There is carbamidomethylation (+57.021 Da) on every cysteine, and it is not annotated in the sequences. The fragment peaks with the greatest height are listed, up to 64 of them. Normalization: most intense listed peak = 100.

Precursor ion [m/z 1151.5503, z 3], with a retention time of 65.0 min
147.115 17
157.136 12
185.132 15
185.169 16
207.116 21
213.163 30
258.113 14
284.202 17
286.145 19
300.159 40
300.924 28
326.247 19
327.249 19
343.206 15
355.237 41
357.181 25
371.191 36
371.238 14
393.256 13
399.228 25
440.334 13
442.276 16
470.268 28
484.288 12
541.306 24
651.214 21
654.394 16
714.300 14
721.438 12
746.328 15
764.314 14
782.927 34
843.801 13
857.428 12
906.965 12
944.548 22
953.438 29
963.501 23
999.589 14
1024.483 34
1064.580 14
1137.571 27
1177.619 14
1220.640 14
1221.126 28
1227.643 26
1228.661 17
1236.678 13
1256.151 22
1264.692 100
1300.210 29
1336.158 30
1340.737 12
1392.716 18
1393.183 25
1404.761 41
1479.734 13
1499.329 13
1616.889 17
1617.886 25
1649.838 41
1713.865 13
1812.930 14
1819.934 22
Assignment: SFDN(deam)GM(ox)ICASEQAVIVDEEIYDEVKAEFVK
Chance of being right: 70%
Other contenders: SFDNGM(ox)ICASEQAVIVDEEIYDEVKAEFVK selected as M+1 [20%]
Species: Carnobacterium maltaromaticum
Observed mass: 3451.629 Da
Fragment matches (top candidate):
m/z 147.115: y(1)
m/z 207.116: a(2)
m/z 393.256: y(3)
m/z 651.214: b(6)-H2O
m/z 721.438: y(6)
m/z 857.428: y(14)^2+
m/z 906.965: y(15)^2+
m/z 963.501: y(16)^2+
m/z 1064.580: y(9)
m/z 1220.640: y(21)^2+
m/z 1227.643: y(10)
m/z 1256.151: y(22)^2+
m/z 1336.158: y(23)^2+
m/z 1340.737: y(11)
m/z 1392.716: y(24)^2+
m/z 1713.865: y(14)
m/z 1812.930: y(15)

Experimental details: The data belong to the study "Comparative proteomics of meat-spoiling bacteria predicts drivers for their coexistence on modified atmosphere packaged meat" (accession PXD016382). Sample conditions: material: bacterial cells; medium: meat simulation medium; time: exponential growth phase. Cleavage enzyme: trypsin. MS/MS on Q Exactive HF-X, fragmentation by HCD.